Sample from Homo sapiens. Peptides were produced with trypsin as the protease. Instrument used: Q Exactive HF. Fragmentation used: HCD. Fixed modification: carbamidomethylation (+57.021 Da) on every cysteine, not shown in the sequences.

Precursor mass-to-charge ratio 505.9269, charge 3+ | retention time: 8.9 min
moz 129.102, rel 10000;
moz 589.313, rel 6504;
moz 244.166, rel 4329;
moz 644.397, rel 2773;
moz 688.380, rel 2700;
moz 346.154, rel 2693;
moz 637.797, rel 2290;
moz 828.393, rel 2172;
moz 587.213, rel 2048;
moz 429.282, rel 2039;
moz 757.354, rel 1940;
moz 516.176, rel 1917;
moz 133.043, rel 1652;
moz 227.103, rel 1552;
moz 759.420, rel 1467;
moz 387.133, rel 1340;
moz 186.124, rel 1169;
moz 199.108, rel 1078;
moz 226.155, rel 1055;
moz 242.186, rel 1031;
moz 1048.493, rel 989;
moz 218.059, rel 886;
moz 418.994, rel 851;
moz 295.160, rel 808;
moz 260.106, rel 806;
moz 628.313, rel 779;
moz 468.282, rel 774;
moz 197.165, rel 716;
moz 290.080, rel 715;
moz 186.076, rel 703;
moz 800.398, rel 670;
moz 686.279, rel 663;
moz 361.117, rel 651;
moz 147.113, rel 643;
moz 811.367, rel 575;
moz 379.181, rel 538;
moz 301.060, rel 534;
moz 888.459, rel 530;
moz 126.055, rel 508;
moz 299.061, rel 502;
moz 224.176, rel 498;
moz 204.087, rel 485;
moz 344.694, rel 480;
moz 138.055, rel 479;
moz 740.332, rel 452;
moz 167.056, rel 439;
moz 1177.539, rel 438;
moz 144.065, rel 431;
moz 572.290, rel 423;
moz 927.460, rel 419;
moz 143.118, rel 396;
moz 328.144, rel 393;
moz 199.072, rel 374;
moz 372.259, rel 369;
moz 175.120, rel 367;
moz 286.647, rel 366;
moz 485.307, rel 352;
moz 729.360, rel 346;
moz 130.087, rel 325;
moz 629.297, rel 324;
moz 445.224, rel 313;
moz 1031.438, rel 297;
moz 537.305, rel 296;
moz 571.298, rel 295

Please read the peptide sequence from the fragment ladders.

Taking the precursor at m/z 505.9269 with its charge of 3+, we get a neutral mass of 1514.759 Da.

y series, C-terminal residue first, counted from water plus a proton (19.018):
y1 147.113: +128.095 = K
y2 244.166: +97.053 = P
y3 372.259: +128.093 = K
y4 429.282: +57.023 = G
y5 589.313: +160.031 = C(+57.02)
y6 688.380: +99.067 = V
y7 759.420: +71.040 = A
y8 888.459: +129.039 = E
y9 1048.493: +160.034 = C(+57.02)
y10 1177.539: +129.046 = E
From: last y ion; to: whole peptide (MH+); difference: 338.23 = residues left unassigned

Start at 1.007 (a proton) and follow the b series from the N-terminus:
b2 242.186: +241.179 = maybe K + L/I; order not shown
b4 468.282: +226.096 = maybe E + P; order not shown
b5 628.313: +160.031 = C(+57.02)
b6 757.354: +129.041 = E
b7 828.393: +71.039 = A
b8 927.460: +99.067 = V

Given the precursor mass, the b ion at 242.186 and the y ion at 1177.539 break bonds that are 97.05 apart: P

That gives <gap 241.179>PECEAVCGKPK; these steps do not settle the rest.

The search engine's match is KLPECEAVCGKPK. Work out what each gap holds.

- KL: calculated 241.179, observed 241.179
Peptide mass: 1514.759 Da (calculated).

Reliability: 0.99
Fragment assignments: 147.113 = y1; 244.166 = y2; 372.259 = y3; 429.282 = y4; 589.313 = y5; 295.160 = y5^2; 688.380 = y6; 344.694 = y6^2; 759.420 = y7; 888.459 = y8; 1048.493 = y9; 1177.539 = y10; 637.797 = y11^2; 242.186 = b2; 468.282 = b4; 628.313 = b5; 757.354 = b6; 379.181 = b6^2; 828.393 = b7; 927.460 = b8; 129.102 = y1-H2O; 130.087 = y1-NH3; 226.155 = y2-H2O; 572.290 = y5-NH3; 286.647 = y5-NH3^2; 224.176 = b2-H2O; 740.332 = b6-NH3; 811.367 = b7-NH3; 729.360 = a6; 800.398 = a7; 186.124 = int(GK); 199.108 = int(PE-CO); 218.059 = int(CG); 227.103 = int(PE); 260.106 = int(VC); 290.080 = int(EC); 346.154 = int(CGK); 361.117 = int(CEA); 387.133 = int(PEC); 445.224 = int(VCGK); 516.176 = int(PECE); 587.213 = int(PECEA); 686.279 = int(PECEAV); 133.043 = imm. C(cam)